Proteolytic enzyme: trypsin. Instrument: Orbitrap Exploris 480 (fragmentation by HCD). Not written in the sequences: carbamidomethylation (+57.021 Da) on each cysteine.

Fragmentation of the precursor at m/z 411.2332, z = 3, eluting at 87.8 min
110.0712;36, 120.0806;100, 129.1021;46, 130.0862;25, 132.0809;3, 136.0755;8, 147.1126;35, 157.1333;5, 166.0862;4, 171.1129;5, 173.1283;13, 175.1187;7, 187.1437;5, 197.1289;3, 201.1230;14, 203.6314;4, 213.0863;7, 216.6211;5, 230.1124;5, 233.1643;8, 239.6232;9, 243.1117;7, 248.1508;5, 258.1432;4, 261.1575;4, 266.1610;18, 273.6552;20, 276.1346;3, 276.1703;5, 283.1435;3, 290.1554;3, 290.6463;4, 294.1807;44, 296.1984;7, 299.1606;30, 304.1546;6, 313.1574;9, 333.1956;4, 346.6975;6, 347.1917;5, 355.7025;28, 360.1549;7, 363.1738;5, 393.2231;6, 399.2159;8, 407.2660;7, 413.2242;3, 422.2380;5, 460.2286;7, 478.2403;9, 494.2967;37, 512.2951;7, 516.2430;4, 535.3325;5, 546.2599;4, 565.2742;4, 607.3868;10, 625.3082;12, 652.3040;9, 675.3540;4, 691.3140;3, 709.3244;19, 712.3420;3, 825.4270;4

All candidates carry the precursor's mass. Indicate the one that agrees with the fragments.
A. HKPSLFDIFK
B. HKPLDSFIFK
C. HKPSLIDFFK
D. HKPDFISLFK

Option: D; peptide: HKPDFISLFK. The matched b and y ions number 7 for A, 6 for B, 3 for C and 11 for D.

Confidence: confident, 99%
Fragment annotation:
120.0806	imm F
129.1021	y1-18
294.1807	y2
494.2967	y4
110.0712	imm H
147.1126	y1
130.0862	y1-17
266.1610	b2
201.1230	int IS
173.1283	int IS-28
625.3082	b5
607.3868	y5
478.2403	b4
239.6232	b4^2+
313.1574	b5^2+
233.1643	int FI-28
213.0863	int PD
407.2660	y3
460.2286	b4-18
360.1549	int PDF
304.1546	b5-18^2+
276.1703	y2-18
248.1508	b2-18
825.4270	b7
261.1575	int FI